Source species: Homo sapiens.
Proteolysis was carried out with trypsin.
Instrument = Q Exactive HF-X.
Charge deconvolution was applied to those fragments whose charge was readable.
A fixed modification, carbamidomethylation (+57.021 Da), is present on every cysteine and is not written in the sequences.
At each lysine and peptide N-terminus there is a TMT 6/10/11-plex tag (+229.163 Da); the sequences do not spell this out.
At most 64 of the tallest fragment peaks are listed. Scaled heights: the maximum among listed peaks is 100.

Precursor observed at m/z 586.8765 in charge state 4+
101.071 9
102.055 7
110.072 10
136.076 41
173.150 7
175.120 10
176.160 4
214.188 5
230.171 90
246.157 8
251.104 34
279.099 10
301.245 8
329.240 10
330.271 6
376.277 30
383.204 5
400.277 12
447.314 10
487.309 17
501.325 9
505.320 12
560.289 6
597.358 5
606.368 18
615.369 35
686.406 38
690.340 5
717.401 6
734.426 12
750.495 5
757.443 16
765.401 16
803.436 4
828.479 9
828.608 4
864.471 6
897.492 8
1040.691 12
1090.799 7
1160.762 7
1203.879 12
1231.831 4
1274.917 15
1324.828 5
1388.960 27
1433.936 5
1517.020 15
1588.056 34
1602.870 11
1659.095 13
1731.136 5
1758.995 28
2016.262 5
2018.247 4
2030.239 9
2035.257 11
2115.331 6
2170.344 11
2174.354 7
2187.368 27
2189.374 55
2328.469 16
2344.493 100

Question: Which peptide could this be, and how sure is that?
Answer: VATNAAAQNAIKKK - near certain, 99%

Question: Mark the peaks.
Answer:
- 101.071: Q immonium
- 230.171: whole tag
- 301.245: a1
- 329.240: b1
- 376.277: y1
- 400.277: b2
- 501.325: b3
- 597.358: b4-H2O
- 615.369: b4
- 686.406: b5
- 750.495: y7-NH3 2+
- 757.443: b6
- 828.479: b7
- 828.608: IKK internal
- 1090.799: y3
- 1203.879: y4
- 1274.917: y5
- 1388.960: y6
- 1517.020: y7
- 1588.056: y8
- 1659.095: y9
- 2016.262: y13
- 2344.493: precursor

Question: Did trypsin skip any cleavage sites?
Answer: Cleavage did not occur after K12 and K13; the total is 2.